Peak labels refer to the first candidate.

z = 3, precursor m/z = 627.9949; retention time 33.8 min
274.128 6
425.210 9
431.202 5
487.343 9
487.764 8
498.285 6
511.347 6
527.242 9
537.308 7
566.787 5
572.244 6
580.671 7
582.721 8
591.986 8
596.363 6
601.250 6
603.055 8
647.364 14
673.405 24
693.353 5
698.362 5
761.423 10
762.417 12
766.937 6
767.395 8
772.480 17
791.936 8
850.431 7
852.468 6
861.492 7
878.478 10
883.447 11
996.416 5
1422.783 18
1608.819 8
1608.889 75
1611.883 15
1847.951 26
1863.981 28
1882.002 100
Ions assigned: 487.343: y4, 673.405: y6, 772.480: y7, 647.364: y11^2+, 1422.783: y12, 761.423: y13^2+, 1608.889: y14, 861.492: y15^2+, 274.128: b2, 852.468: y15-18^2+, 1882.002: precursor
First choice: C[Carbamidomethyl]LSVEYTEKVGEIAKR - high
Elemental formula: C81H136N22O27S; Theoretical neutral mass: 1880.9666 Da; Explained intensity: 53%; Backbone bonds with an ion: 8 of 15; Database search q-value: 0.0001; Precursor neutral mass: 1880.963 Da

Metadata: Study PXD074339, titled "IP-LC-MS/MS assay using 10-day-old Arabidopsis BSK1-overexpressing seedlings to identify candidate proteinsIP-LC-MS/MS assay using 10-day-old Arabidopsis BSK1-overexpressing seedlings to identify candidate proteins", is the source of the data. Taxonomy: Arabidopsis thaliana. Recorded for this sample: material: seedlings; time: 10 days; extract: anti-GFP immunoprecipitation. For digestion, trypsin was used. The spectra come from timsTOF Pro, and fragmentation was by CID.